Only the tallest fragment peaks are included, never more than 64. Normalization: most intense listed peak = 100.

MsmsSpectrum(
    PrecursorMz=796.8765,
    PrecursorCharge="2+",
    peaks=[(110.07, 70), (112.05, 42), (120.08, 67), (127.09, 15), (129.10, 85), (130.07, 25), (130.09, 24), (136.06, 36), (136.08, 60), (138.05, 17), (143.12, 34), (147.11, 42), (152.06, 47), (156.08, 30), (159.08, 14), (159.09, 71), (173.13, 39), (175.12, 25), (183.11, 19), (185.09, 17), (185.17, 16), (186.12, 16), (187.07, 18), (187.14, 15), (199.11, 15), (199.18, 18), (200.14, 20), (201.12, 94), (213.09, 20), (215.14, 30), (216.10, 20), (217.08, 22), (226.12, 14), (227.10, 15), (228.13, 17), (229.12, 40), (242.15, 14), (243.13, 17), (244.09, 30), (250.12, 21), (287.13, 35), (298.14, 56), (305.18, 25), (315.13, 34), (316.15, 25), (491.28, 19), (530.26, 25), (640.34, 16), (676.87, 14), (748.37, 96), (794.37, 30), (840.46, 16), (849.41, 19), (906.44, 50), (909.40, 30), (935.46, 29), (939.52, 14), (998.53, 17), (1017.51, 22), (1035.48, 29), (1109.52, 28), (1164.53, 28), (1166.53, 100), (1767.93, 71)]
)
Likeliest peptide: DLSLEEGTPC(cam)SVASK
Confidence: 99%
Modified residues: carbamidomethylation on C10
Calculated monoisotopic mass: 1591.7400 Da
Share of listed intensity explained: 30%
Bonds covered: 10 of 14
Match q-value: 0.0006
Protein match: Nuclear mitotic apparatus protein 1 (Numa1, E9Q7G0)
Species: Mus musculus
Order not shown by the fragments: D1-L2, P9-C10, S11-V12, A13-S14
Fragment assignments: y1-18 (129.10), y1-17 (130.09), y1 (147.11), a2 (201.12), b2 (229.12), b3-18 (298.14), y3 (305.18), b3 (316.15), y5 (491.28), y7 (748.37), y8 (849.41), y9 (906.44), y10 (1035.48), y11 (1164.53)

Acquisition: The analysed material came from Mus musculus. Protein cleavage by trypsin. The instrument used was timsTOF. Fragment m/z values are singly charged equivalents where a charge could be assigned, and as recorded otherwise.